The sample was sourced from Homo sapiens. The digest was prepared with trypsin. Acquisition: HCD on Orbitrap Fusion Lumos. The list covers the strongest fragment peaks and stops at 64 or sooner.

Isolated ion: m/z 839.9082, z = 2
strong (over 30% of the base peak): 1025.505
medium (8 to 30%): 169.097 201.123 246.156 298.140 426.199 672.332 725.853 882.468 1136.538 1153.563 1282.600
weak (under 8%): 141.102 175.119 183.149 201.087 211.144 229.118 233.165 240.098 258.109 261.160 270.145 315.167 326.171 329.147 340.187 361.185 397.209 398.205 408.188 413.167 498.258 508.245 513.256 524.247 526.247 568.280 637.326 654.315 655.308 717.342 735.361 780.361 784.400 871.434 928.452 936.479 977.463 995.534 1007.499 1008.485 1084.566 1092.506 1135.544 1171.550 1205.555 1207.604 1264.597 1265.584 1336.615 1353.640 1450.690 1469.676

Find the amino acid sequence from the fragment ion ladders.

Neutral mass 1677.802 Da (precursor m/z 839.9082, 2+).

y series, reading in from the C-terminus, initial value water plus a proton (19.018):
y1 175.119: +156.101 = R
y2 246.156: +71.037 = A
y3 361.185: +115.029 = D
y4 524.247: +163.062 = Y
y5 637.326: +113.079 = L/I
y6 784.400: +147.074 = F
y7 871.434: +87.034 = S
y8 928.452: +57.018 = G
y9 1025.505: +97.053 = P
y10 1153.563: +128.058 = Q
y11 1282.600: +129.037 = E
y12 1353.640: +71.040 = A
y13 1450.690: +97.050 = P
Going from the last y ion to the whole peptide (MH+): 228.12 = a gap that could be D + L/I, or E + V

Stepping through the b ions from the N-terminus, beginning from a proton (1.007):
b2 229.118: +228.111 = a gap that could be D + L/I, or E + V, or M + P
b3 326.171: +97.053 = P
b4 397.209: +71.038 = A
b5 526.247: +129.038 = E
b6 654.315: +128.068 = Q

So far the sequence reads [gap 228.111]PAEQPGSFLYDAR, with masses in place of the unread parts. Any L could be I.

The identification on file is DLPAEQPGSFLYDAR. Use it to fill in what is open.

- DL: calculated 228.111, observed 228.111
Whole peptide: calculated 1677.800 Da, measured 1677.802.

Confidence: firm, 99%
Peak annotations:
ion	m/z
int(PA-CO)	141.102
int(PA)	169.097
y1	175.119
int(LP-CO)	183.149
int(AE)	201.087
a2	201.123
int(LP)	211.144
b2	229.118
int(FL-CO)	233.165
int(EQ-H2O)	240.098
y2	246.156
int(EQ)	258.109
int(FL)	261.160
int(PAE)	298.140
b3	326.171
int(AEQ)	329.147
y3	361.185
b4	397.209
int(PAEQ)	426.199
a5	498.258
b5-H2O	508.245
y9(2+)	513.256
y4	524.247
b5	526.247
y10-H2O(2+)	568.280
y5	637.326
b6	654.315
y13-NH3(2+)	717.342
y13(2+)	725.853
y6	784.400
y7	871.434
y8	928.452
y9-H2O	1007.499
y9-NH3	1008.485
y9	1025.505
y10-H2O	1135.544
y10-NH3	1136.538
y10	1153.563
y11-H2O	1264.597
y11-NH3	1265.584
y11	1282.600
y12-NH3	1336.615
y12	1353.640
y13	1450.690